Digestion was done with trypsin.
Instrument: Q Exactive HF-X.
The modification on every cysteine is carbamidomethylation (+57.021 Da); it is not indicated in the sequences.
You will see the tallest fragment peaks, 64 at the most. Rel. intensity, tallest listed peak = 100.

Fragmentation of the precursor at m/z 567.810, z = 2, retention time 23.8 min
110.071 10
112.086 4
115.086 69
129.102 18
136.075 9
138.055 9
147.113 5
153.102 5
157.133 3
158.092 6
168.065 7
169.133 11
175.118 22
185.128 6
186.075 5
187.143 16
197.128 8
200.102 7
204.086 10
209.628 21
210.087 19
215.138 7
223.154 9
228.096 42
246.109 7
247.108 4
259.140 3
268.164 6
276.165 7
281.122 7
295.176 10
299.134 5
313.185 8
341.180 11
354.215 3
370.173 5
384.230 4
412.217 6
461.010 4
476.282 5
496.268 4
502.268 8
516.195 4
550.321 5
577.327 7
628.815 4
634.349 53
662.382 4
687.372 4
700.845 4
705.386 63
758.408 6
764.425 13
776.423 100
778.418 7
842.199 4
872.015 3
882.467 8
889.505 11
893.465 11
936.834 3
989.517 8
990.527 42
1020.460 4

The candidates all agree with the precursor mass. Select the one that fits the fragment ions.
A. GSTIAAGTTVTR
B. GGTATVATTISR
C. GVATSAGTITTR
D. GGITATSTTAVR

Answer: A

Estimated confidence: almost certain
Matched peaks: 112.086 R-17 immonium | 157.133 int(IA-28) | 158.092 y1-17 | 175.118 y1 | 185.128 int(IA) | 187.143 int(TI-28) | 197.128 int(TI-18) | 200.102 int(AAG) | 215.138 int(TI) | 228.096 b3-18 | 246.109 b3 | 259.140 y2-17 | 276.165 y2 | 313.185 int(IAAG) | 341.180 b4-18 | 412.217 b5-18 | 476.282 y4 | 577.327 y5 | 634.349 y6 | 687.372 y7-18 | 705.386 y7 | 758.408 y8-18 | 776.423 y8 | 889.505 y9